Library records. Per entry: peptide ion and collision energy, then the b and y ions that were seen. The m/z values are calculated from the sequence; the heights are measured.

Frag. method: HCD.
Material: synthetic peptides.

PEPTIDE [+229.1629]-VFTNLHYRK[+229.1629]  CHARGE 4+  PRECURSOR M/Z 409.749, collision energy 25
  416.753   100 "y4²⁺"
  530.317   72 "y6²⁺"
  473.295   58 "y5²⁺"
  476.307   53 "b2"
  329.239   46 "b1"
  348.224   33 "y3²⁺"
  691.398   32 "b4"
  580.841   23 "y7²⁺"
  577.355   21 "b3"
  278.171   13 "y4³⁺"
  315.866   11 "y5³⁺"
  804.482   6 "b5"
  353.880   5 "y6³⁺"
  376.276   5 "y1"
  420.907   5 "b8³⁺"
  387.563   4 "y7³⁺"
  654.375   4 "y8²⁺"
  436.586   3 "y8³⁺"
  471.274   3 "b6²⁺"
  266.692   2 "y2²⁺"

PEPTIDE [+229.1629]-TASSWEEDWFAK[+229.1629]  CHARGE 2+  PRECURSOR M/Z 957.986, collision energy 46
  331.218   100 "b1"
  489.287   69 "b3"
  402.255   68 "b2"
  576.319   58 "b4"
  376.276   56 "y1"
  447.313   45 "y2"
  1135.510   23 "b8"
  594.381   21 "y3"
  891.441   17 "b6"
  762.398   16 "b5"
  780.461   10 "y4"
  1020.484   7 "b7"
  895.488   2 "y5"
  1321.590   1 "b9"

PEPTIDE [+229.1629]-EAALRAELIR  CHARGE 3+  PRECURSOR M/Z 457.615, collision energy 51
  430.250   100 "b2"
  175.119   94 "y1"
  359.213   90 "b1"
  501.287   69 "b3"
  385.740   20 "b5²⁺"
  601.367   18 "y5"
  401.287   17 "y3"
  614.371   14 "b4"
  288.203   9 "y2"
  530.330   8 "y4"
  485.780   7 "b7²⁺"
  421.258   4 "b6²⁺"
  506.817   2 "y9²⁺"
  542.322   1 "b8²⁺"

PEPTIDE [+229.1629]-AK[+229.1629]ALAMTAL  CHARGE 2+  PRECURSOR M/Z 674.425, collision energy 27
  608.878   100 "b8²⁺"
  573.359   81 "b7²⁺"
  522.836   42 "b6²⁺"
  457.315   21 "b5²⁺"
  421.797   13 "b4²⁺"
  304.187   5 "y3"
  203.139   4 "y2"
  913.624   4 "b5"
  1044.664   4 "b6"
  435.227   3 "y4"
  842.586   3 "b4"
  301.207   2 "b1"
  658.465   2 "b2"
  729.502   2 "b3"
  132.102   1 "y1"
  1145.712   1 "b7"

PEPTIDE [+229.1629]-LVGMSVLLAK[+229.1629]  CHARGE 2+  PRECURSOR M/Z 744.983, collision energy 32
  343.254   100 "b1"
  1047.643   87 "y8"
  442.323   80 "b2"
  1146.712   76 "y9"
  447.313   70 "y2"
  376.276   63 "y1"
  673.481   58 "y4"
  929.569   58 "b7"
  560.397   55 "y3"
  816.485   51 "b6"
  1042.653   50 "b8"
  859.581   48 "y6"
  630.385   44 "b4"
  717.417   41 "b5"
  499.344   32 "b3"
  1113.690   32 "b9"
  772.549   24 "y5"
  990.622   19 "y7"

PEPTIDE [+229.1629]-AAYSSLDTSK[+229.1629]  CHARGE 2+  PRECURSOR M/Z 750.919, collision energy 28
  564.355   100 "y3"
  937.483   59 "b7"
  372.244   50 "b2"
  301.207   47 "b1"
  535.308   41 "b3"
  966.531   25 "y7"
  376.276   22 "y1"
  622.340   22 "b4"
  679.382   22 "y4"
  463.308   19 "y2"
  1129.594   19 "y8"
  709.372   16 "b5"
  879.498   16 "y6"
  1200.631   16 "y9"
  792.466   12 "y5"
  822.456   12 "b6"
  1038.531   6 "b8"

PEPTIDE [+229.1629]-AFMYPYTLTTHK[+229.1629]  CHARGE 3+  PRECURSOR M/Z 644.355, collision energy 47
  579.316   100 "b3"
  448.276   78 "b2"
  376.276   68 "y1"
  742.380   52 "b4"
  301.207   35 "b1"
  513.335   28 "y2"
  257.171   19 "y2²⁺"
  614.382   10 "y3"
  358.219   8 "y4²⁺"
  307.695   3 "y3²⁺"
  828.514   2 "y5"
  1002.496   2 "b6"
  839.432   1 "b5"
  929.562   1 "y6"
  1103.543   1 "b7"

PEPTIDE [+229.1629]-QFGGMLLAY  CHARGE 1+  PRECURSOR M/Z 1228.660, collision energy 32
  863.465   100 "b6"
  750.381   86 "b5"
  976.549   77 "b7"
  1047.586   40 "b8"
  358.229   34 "b1"
  619.340   32 "b4"
  505.297   21 "b2"
  562.319   14 "b3"

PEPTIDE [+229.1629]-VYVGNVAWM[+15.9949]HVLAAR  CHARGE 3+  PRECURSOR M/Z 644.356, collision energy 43
  762.435   100 "b5"
  492.302   64 "b2"
  329.239   50 "b1"
  430.277   50 "y4"
  648.392   50 "b4"
  175.119   46 "y1"
  529.346   42 "y5"
  666.405   42 "y6"
  591.370   34 "b3"
  932.540   22 "b7"
  861.503   21 "b6"
  317.193   18 "y3"
  333.706   17 "y6²⁺"
  246.156   8 "y2"
  813.440   2 "y7"
  1118.620   2 "b8"
  407.224   1 "y7²⁺"
  999.519   1 "y8"